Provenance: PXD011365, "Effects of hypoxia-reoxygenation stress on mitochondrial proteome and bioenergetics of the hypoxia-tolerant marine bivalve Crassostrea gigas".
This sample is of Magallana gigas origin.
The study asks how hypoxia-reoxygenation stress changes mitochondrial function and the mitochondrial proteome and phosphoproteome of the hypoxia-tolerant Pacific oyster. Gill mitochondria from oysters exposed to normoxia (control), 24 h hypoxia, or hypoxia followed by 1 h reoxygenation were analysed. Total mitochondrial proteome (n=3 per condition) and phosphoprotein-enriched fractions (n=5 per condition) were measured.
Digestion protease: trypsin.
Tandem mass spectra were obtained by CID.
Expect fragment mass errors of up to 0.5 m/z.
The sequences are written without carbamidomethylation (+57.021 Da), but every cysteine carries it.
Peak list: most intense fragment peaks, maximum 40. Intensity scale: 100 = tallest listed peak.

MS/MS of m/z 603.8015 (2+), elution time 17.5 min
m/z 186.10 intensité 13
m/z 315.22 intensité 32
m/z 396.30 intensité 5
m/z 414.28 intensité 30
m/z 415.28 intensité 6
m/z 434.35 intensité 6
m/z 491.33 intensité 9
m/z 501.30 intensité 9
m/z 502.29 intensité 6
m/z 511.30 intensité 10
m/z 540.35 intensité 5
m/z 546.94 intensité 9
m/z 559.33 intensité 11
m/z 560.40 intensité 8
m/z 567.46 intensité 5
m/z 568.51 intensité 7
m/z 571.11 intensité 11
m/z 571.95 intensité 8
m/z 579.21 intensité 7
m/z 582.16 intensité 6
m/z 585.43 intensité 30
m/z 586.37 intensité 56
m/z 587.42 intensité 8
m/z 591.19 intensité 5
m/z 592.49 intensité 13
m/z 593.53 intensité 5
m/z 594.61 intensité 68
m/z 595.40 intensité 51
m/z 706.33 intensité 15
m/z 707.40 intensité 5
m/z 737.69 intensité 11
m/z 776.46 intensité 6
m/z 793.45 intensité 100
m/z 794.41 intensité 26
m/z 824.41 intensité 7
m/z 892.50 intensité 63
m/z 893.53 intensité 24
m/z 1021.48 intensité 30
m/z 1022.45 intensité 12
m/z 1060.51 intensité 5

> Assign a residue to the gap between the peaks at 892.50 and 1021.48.
The match is glutamate (E): gap 128.98, residue mass 129.04.

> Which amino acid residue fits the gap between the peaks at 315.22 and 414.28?
The spacing comes out at 99.06. That corresponds to valine (V), residue mass 99.07.

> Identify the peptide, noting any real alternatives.
NAEVSNTGSSIK
Match confidence: confident

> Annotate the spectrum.
* 186.10 = b2
* 315.22 = b3
* 396.30 = b4-H2O
* 414.28 = b4
* 415.28 = b4 13C
* 434.35 = y4
* 491.33 = y5
* 501.30 = b5
* 511.30 = y10^2+
* 546.94 = y11^2+
* 592.49 = y6
* 593.53 = y6 13C
* 594.61 = precursor-H2O^2+
* 706.33 = y7
* 707.40 = y7 13C
* 776.46 = y8-NH3
* 793.45 = y8
* 794.41 = y8 13C
* 892.50 = y9
* 893.53 = y9 13C
* 1021.48 = y10
* 1022.45 = y10 13C
* 1060.51 = b11

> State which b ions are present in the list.
b2, b3, b4, b5 and b11.

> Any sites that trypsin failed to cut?
None present.

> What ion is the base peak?
m/z 793.45 corresponds to y8, i.e. the last 8 residues (SNTGSSIK), charge 1+.